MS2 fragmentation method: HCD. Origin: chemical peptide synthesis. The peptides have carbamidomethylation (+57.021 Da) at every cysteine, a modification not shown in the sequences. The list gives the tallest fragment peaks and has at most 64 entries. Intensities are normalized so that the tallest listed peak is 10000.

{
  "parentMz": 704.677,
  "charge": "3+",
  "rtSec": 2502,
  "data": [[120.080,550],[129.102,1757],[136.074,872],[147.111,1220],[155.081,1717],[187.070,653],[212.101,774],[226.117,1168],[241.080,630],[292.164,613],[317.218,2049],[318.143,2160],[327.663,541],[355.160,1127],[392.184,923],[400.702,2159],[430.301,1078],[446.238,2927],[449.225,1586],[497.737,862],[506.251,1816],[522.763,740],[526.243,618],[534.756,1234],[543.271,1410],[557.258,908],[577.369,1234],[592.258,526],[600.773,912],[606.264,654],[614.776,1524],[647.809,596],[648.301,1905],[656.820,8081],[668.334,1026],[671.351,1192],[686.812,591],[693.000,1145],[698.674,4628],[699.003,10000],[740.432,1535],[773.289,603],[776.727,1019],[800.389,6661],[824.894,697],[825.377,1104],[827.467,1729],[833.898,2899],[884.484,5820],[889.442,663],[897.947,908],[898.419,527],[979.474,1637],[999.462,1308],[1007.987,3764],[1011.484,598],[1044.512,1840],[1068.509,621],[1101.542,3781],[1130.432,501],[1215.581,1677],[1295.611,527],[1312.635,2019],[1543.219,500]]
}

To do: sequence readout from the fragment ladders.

The precursor m/z of 704.677 at charge 3+ translates to a neutral mass of 2111.009 Da.

y series, C-terminal residue first, counted from water plus a proton (19.018):
y1 147.111: +128.093 = K
y3 317.218: +170.107 = perhaps A + V, or G + L/I (order unknown)
y4 430.301: +113.083 = L/I
y5 577.369: +147.068 = F
y6 740.432: +163.063 = Y
y7 827.467: +87.035 = S
y8 884.484: +57.017 = G
y9 1044.512: +160.028 = C(+57.02)
y10 1101.542: +57.030 = G
y11 1215.581: +114.039 = N
y12 1312.635: +97.054 = P
Beyond the last y ion, up to the whole peptide (MH+): 799.38 = a gap (residues unknown)

Start at 1.007 (a proton) and follow the b series from the N-terminus:
b2 155.081: +154.074 = perhaps G + P (order unknown)
b3 318.143: +163.062 = Y
b4 446.238: +128.095 = K
b6 671.351: +225.113 = perhaps P + Q (order unknown)
b7 800.389: +129.038 = E
b9 1011.484: +211.095 = perhaps N + P (order unknown)
b10 1068.509: +57.025 = G

What the steps support is [gap 154.074]YK[gap 225.113]EPNGCGSYFL[gap 170.107]K; they leave the rest open. L is written for L/I.

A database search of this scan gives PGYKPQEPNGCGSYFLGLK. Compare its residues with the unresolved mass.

Gap 154.074 -> PG (154.074)
Gap 225.113 -> PQ (225.111)
Gap 170.107 -> GL (170.106)
Total: 2111.015 Da calculated, 2111.009 Da from the precursor.

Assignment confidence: 0.99
Marked peaks: 147.111 is y1 | 317.218 is y3 | 430.301 is y4 | 577.369 is y5 | 740.432 is y6 | 827.467 is y7 | 884.484 is y8 | 1044.512 is y9 | 522.763 is y9++ | 1101.542 is y10 | 1215.581 is y11 | 1312.635 is y12 | 656.820 is y12++ | 833.898 is y15++ | 897.947 is y16++ | 979.474 is y17++ | 1007.987 is y18++ | 155.081 is b2 | 318.143 is b3 | 446.238 is b4 | 671.351 is b6 | 800.389 is b7 | 400.702 is b7++ | 449.225 is b8++ | 1011.484 is b9 | 506.251 is b9++ | 1068.509 is b10 | 534.756 is b10++ | 614.776 is b11++ | 898.419 is b16++ | 129.102 is y1-H2O | 1295.611 is y12-NH3 | 647.809 is y12-H2O++ | 648.301 is y12-NH3++ | 824.894 is y15-H2O++ | 825.377 is y15-NH3++ | 889.442 is y16-NH3++ | 999.462 is y18-NH3++ | 327.663 is b6-NH3++ | 392.184 is b7-NH3++ | 497.737 is b9-NH3++ | 526.243 is b10-NH3++ | 606.264 is b11-NH3++ | 698.674 is precursor-H2O+++ | 699.003 is precursor-NH3+++ | 212.101 is int(PN) | 226.117 is int(PQ) | 292.164 is int(YK) | 355.160 is int(PQE) | 120.080 is F immonium | 136.074 is Y immonium